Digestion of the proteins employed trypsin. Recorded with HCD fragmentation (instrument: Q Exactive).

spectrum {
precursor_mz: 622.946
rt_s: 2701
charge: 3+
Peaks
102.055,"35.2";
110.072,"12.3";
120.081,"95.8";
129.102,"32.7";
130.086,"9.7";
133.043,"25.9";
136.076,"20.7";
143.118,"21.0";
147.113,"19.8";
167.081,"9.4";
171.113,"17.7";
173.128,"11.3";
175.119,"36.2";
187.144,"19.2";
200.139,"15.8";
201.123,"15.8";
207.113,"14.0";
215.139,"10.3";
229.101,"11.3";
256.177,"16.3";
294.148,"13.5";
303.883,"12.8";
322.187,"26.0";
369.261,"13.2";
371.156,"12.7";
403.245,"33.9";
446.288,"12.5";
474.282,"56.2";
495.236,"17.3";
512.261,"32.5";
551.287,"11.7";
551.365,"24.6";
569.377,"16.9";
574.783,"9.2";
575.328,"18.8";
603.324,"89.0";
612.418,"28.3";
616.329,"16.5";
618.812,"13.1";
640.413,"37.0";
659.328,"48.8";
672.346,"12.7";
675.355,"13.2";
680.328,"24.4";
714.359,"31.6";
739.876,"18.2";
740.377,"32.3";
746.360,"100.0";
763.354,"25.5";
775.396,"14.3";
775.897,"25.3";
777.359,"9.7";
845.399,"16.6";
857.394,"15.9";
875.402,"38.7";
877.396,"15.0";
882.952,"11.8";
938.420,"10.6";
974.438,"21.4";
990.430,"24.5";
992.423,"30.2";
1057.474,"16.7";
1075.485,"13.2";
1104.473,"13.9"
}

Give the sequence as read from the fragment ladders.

Precursor m/z 622.946 at 3+ works out to 1865.816 Da neutral mass.

y series | from C-terminus | start H2O + H+ (19.018):
y1 175.119: +156.101 = R
y2 322.187: +147.068 = F
y3 512.261: +190.074 = W(+3.99)
y4 659.328: +147.067 = F
y5 746.360: +87.032 = S
y6 875.402: +129.042 = E
y7 990.430: +115.028 = D
y8 1104.473: +114.043 = N
From: last y ion; to: whole peptide (MH+); difference: 762.35 = a stretch of undetermined residues

b fragments, read from the N-terminus, starting with one proton (1.007):
b2 256.177: +255.170 = a gap that may be R + V (this step gives no order)
b3 403.245: +147.068 = F
b4 474.282: +71.037 = A
b5 603.324: +129.042 = E
b6 763.354: +160.030 = C(+57.02)
b7 877.396: +114.042 = N
b8 992.423: +115.027 = D

That gives [255.170 Da]FAEC[+57.0215]NDESFW[+3.9949]FR; these steps do not settle the rest.

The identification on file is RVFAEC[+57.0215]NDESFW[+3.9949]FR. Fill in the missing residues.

255.170 = RV (calculated 255.170)
Whole peptide: calculated 1865.816 Da, measured 1865.816.

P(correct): 0.90
Annotation: y5 746.360 | b2-NH3(2+) 120.081 | b5 603.324 | b4 474.282 | y4 659.328 | y6 875.402 | y1 175.119 | immonium E 102.055 | b3 403.245 | y3 512.261 | b8 992.423 | y2 322.187 | immonium C(cam) 133.043 | b6 763.354 | y7 990.430 | a5 575.328 | y3-NH3 495.236 | b2 256.177 | y6-H2O 857.394 | b7 877.396 | y8 1104.473 | a4 446.288